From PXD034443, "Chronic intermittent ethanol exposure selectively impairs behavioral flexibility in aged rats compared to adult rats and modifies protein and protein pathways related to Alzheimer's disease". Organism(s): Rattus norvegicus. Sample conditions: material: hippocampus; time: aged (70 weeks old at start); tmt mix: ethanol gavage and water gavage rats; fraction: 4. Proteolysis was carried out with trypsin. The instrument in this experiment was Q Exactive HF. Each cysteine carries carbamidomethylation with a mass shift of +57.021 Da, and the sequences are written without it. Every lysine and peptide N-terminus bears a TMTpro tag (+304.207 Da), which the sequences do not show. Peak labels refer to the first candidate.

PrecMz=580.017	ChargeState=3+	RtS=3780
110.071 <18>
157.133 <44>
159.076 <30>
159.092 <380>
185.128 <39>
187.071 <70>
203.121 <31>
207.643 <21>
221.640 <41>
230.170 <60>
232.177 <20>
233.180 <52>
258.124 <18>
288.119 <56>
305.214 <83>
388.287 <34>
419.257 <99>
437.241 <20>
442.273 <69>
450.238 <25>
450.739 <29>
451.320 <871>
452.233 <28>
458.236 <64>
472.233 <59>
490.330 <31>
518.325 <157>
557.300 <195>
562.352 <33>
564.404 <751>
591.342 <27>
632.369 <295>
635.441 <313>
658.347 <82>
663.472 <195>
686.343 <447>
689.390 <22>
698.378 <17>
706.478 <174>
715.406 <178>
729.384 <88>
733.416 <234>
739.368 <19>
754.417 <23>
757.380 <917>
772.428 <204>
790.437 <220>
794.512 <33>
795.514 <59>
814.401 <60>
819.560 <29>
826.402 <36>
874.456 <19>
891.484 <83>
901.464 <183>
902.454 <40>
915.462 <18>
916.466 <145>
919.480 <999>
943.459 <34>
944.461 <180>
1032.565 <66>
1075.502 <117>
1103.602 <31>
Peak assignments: 157.133 int(LA-CO) | 159.076 int(TG) | 185.128 int(LA) | 187.071 int(GE) | 288.119 int(TGE) | 305.214 whole tag | 419.257 b1 | 451.320 y1 | 490.330 a2 | 518.325 b2 | 564.404 y2 | 632.369 b3 | 635.441 y3 | 706.478 y4 | 715.406 b4-H2O | 733.416 b4 | 772.428 b5-H2O | 790.437 b5 | 819.560 y5 | 891.484 a6 | 901.464 b6-H2O | 902.454 b6-NH3 | 919.480 b6 | 1032.565 b7 | 1103.602 b8
Candidate sequences:
  NVNTGELAAIK	confident, 99%
Modifications: only the fixed ones
Formula: C64[13C]14H134N16[15N]4O23
Explained intensity: 59%
Backbone bonds with an ion: 10 of 10
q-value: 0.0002
Source protein: Mitogen-activated protein kinase kinase kinase kinase 3 (Map4k3, Q924I2)
Residues: 35-45
Taxon: Rattus norvegicus
Observed mass: 1737.029 Da
Order taken from the database: none
Probable co-eluting peptide: HDEAWMVLK (3+, m/z 579.66): 557.300 b2 | 663.472 y3 | 686.343 b3 | 757.380 b4 | 794.512 y4 | 943.459 b5